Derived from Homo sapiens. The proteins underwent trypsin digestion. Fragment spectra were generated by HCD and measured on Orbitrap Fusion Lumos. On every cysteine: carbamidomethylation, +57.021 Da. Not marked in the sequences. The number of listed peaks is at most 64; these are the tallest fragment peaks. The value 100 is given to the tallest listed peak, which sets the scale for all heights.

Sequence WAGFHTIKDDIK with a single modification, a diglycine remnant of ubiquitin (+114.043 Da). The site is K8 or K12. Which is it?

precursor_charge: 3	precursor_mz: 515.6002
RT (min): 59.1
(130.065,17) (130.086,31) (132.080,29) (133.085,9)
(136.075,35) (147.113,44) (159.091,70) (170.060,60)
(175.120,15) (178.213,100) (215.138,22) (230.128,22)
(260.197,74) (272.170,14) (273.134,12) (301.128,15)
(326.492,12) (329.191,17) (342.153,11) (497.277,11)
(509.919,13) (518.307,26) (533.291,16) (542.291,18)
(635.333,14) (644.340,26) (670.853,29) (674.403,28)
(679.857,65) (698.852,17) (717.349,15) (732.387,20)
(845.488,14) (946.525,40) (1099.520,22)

The peptide is WAGFHTIK(+114.04)DDIK; the site is K8. Localization to K8 is in line with y1 at 147.113 and y2 at 260.197; localization to K12 is not.

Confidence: 99%
Fragment annotation: y1-NH3 (130.086), y1 (147.113), imm(W) (159.091), internal TI (215.138), a2 (230.128), y2 (260.197), internal GFH (342.153), parent-NH3^3+ (509.919), y8-H2O^2+ (533.291), y8^2+ (542.291), y10-H2O^2+ (635.333), y10^2+ (644.340), y11-H2O^2+ (670.853), y11^2+ (679.857), y5 (732.387), y7 (946.525)